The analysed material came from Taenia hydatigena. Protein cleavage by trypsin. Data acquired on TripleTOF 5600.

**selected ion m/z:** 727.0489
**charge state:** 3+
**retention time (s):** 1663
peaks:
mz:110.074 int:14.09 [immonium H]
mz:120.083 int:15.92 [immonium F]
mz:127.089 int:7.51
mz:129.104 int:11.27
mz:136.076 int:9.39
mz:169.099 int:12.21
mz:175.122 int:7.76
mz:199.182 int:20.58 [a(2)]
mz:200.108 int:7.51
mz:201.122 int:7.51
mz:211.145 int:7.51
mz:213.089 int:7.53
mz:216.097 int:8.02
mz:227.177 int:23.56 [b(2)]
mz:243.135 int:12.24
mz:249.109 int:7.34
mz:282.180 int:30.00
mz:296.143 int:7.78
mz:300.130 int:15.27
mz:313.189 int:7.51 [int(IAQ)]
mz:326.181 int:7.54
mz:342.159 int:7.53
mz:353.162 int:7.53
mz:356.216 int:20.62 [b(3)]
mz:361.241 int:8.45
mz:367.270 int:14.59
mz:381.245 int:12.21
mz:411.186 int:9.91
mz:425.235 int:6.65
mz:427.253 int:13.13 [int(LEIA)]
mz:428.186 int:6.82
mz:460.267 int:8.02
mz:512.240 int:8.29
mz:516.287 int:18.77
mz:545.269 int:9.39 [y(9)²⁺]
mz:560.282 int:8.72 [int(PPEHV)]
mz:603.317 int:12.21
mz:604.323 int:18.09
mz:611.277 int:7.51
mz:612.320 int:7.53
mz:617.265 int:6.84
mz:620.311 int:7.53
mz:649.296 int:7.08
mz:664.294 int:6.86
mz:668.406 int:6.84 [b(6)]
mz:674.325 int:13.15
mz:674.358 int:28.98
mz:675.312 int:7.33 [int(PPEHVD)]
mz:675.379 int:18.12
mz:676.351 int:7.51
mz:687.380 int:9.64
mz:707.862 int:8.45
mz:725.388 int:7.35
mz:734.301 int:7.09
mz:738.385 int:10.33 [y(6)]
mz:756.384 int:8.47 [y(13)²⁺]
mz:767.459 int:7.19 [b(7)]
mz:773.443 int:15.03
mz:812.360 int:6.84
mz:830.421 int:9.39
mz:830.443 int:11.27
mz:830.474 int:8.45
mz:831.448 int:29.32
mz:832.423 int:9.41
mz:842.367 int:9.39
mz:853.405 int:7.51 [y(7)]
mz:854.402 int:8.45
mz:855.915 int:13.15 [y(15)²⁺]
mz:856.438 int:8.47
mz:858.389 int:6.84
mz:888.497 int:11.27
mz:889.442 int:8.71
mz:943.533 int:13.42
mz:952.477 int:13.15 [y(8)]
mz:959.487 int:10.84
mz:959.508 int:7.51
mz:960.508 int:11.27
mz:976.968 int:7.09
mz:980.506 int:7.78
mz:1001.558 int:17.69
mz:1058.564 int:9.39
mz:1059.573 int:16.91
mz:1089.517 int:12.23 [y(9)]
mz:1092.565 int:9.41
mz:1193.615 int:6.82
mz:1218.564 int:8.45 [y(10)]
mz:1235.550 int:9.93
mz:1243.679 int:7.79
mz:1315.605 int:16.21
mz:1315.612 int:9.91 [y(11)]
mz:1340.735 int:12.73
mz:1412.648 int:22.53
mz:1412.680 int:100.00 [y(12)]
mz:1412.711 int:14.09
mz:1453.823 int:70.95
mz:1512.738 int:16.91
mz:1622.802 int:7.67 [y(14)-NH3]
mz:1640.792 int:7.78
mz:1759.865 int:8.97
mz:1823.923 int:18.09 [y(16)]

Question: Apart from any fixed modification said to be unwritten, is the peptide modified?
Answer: None.

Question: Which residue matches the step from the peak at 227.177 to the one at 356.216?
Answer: It works out to 129.039, which fits glutamate (E) (residue mass 129.043).

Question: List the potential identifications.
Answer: LLEIAQVPPEHVDEFTSVR
Probability: 99%
Alternative assignments: nothing close
Probable co-eluting peptide: LPALVADSPDITIK, charge 2, m/z 726.92; its peaks: b(2) 211.145, b(3) 282.180, y(3) 361.241, y(7) 773.443, y(9) 959.508, y(10) 1058.564